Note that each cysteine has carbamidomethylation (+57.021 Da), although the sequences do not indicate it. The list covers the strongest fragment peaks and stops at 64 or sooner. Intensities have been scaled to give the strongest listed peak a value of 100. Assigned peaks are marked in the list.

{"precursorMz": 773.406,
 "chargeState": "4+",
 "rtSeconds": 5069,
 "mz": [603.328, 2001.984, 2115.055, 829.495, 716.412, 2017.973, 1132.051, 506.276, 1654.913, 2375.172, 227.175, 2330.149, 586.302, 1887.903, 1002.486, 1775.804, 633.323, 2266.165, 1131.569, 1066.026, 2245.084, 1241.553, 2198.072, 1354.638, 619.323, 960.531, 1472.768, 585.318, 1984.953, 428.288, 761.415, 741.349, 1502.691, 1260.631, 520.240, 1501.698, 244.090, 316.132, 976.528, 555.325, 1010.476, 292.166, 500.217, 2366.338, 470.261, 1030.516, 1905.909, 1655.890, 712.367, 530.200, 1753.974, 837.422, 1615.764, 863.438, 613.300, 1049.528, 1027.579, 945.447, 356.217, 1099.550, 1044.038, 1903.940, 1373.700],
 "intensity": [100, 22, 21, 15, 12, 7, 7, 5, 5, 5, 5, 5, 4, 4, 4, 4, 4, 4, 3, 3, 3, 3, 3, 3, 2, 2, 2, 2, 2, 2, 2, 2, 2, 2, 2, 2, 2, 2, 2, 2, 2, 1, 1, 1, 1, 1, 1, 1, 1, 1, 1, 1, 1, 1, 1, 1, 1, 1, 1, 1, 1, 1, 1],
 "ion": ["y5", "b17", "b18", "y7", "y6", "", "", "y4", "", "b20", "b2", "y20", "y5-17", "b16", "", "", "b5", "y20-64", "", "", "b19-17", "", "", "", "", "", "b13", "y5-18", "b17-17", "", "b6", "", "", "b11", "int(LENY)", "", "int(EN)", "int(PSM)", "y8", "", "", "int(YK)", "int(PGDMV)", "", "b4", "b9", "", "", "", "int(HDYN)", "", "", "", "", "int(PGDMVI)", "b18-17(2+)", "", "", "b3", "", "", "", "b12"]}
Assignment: ILENYKPGDMVIVHDYNLM[Oxidation]LLPSMLR
ID confidence: favoured, 70%
Could also be: ILENYKPGDM[Oxidation]VIVHDYNLMLLPSMLR (outside chance, 15%)
Source protein: Trehalose-6-phosphate phosphatase (SMACR_07606, A0A8S9A197)
Species: Sordaria macrospora
Precursor neutral mass: 3089.595 Da

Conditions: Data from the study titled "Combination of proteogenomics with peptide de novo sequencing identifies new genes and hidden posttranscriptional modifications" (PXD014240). Sample: Sordaria macrospora. Sample details: strain: R19027 (wild type); genotype: wild type; genome: PRJNA391581; material: mycelium; time: 7 days; medium: BMM liquid medium; method: trypsin digestion, pH 8. The enzyme used for digestion was trypsin.